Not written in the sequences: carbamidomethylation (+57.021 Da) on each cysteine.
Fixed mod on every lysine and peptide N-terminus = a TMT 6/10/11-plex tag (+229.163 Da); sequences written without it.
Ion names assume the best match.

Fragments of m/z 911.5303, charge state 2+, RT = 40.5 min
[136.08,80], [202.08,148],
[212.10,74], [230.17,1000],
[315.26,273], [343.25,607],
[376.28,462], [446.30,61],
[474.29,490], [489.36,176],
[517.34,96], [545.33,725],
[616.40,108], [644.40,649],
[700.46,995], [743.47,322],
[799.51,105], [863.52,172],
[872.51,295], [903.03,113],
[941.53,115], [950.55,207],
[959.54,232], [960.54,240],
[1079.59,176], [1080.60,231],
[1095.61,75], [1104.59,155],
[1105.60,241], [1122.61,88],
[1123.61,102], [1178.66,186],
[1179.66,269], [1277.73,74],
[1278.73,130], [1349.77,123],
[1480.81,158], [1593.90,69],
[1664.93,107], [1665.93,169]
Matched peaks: Y immonium = 136.08; internal-PN = 212.10; cleaved tag = 230.17; a1 = 315.26; b1 = 343.25; y1 = 376.28; a2 = 446.30; b2 = 474.29; y2 = 489.36; a3 = 517.34; b3 = 545.33; a4 = 616.40; b4 = 644.40; y4 = 700.46; b5 = 743.47; y5 = 863.52; b6 = 872.51; b7-H2O = 941.53; y6 = 950.55; b7 = 959.54; b7 13C = 960.54; y7 = 1079.59; y7 13C = 1080.60; b8-H2O = 1104.59; b8 = 1122.61; b8 13C = 1123.61; y8 = 1178.66; y8 13C = 1179.66; y9 = 1277.73
Proposed peptide: LMAVVESYPNLK
Certainty: 99%
Also possible: none close
Mods: only the fixed ones | Matched intensity: 86% | Cleavages seen: 10 of 11 | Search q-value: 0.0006 | Precursor neutral mass: 1821.046 Da

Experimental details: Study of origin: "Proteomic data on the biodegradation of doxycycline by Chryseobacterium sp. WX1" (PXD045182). The sample was obtained from Chryseobacterium sp. P567. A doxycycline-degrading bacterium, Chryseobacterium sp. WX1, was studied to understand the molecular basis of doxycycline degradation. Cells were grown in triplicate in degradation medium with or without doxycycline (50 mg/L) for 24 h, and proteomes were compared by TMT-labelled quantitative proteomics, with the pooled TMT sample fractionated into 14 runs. Sample details: strain: WX1; material: cells; time: 24 h; medium: doxycycline degradation medium. Digestion was done with trypsin. Fragmentation: HCD; instrument: Orbitrap Exploris 480.